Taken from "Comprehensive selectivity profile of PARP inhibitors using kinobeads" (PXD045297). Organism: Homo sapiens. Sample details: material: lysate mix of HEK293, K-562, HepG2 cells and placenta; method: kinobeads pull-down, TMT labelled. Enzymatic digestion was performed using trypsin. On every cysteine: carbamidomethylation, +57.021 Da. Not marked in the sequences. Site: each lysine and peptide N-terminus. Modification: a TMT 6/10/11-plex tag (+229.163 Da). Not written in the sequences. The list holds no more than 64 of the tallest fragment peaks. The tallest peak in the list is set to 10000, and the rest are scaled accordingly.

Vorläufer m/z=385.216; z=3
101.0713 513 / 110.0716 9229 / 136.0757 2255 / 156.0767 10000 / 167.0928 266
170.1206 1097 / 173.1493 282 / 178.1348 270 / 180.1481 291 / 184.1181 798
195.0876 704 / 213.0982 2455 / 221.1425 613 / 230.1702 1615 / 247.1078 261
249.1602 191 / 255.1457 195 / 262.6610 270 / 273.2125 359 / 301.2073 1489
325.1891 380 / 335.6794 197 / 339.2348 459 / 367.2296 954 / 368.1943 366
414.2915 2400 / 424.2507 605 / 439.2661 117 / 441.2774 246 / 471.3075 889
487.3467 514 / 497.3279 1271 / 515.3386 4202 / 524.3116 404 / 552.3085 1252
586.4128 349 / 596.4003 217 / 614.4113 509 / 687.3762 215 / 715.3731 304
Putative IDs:
  HGQYLIGH	firm, 99%
Modified residues: only the fixed ones
Theoretical neutral mass: 1152.6243 Da
Intensity explained: 65%
Bonds covered: 6 of 7
Protein: Ephrin type-B receptor 4 (EPHB4, P54760)
Protein's organism: Homo sapiens
Precursor neutral mass: 1152.626 Da
Termini: one end was not made by the enzyme
Order taken from the database: none
Peaks accounted for: immonium Q = 101.0713; immonium H = 110.0716; immonium Y = 136.0757; y1 = 156.0767; b1^2+ = 184.1181; y2-H2O = 195.0876; y2 = 213.0982; intact tag = 230.1702; a1 = 339.2348; b1 = 367.2296; b2 = 424.2507; y4 = 439.2661; a3 = 524.3116; b3 = 552.3085; a4 = 687.3762; b4 = 715.3731